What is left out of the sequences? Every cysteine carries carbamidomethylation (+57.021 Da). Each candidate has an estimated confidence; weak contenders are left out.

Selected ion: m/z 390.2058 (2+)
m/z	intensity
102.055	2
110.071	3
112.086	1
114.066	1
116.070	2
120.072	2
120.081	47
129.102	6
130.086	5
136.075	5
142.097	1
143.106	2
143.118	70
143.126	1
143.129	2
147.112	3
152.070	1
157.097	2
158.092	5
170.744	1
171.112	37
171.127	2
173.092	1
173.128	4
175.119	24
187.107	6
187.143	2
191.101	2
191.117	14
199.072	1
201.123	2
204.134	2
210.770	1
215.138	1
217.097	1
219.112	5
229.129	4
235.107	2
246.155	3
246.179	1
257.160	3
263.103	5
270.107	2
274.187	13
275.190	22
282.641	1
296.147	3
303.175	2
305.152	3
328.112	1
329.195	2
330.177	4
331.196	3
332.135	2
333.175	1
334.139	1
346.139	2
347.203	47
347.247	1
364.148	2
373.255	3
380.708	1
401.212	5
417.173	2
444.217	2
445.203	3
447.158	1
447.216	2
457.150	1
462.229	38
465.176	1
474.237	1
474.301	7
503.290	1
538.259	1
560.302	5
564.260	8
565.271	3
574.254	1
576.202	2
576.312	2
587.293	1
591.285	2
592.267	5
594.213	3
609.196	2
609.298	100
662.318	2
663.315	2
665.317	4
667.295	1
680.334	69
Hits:
- VAFDTAR [99%]
Modifications: none; Formula: C34H54N10O11; Precursor error: -0.4 ppm; Bonds covered: 6 of 6; Protein match: 3-isopropylmalate dehydrogenase (Mp_1g20500, A0AAF6ASB0); Location: 223-229; Precursor neutral mass: 778.397 Da
Ions assigned:
609.298,y(5)
143.118,a(2)
680.334,y(6)
347.203,y(3)
120.081,F immonium
462.229,y(4)
171.112,b(2)
175.119,y(1)
191.117,int(AF-CO)
219.112,int(AF)
158.092,y(1)-NH3
263.103,int(FD)
592.267,y(5)-NH3
330.177,y(3)-NH3
229.129,y(2)-NH3
246.155,y(2)
305.152,y(5) 2+
445.203,y(4)-NH3
296.147,y(5)-H2O 2+
591.285,y(5)-H2O
444.217,y(4)-H2O
235.107,int(FD-CO)
663.315,y(6)-NH3
329.195,y(3)-H2O
364.148,int(FDT)
662.318,y(6)-H2O
346.139,int(FDT-H2O)
334.139,int(AFD)
112.086,R-NH3 immonium
173.092,int(TA)

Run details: Species sampled: Marchantia polymorpha. The sample: run type: fraction series; material: thallus with rhizoids; pooled conditions: Tak-1, Tak-2, Mpfer-1, Mpmri-1; extract: strong cation exchange fractionation; fraction: SCX fraction 7. Digestion protease: trypsin. Mass spectrometer: Q Exactive Plus. Fragmentation method: HCD.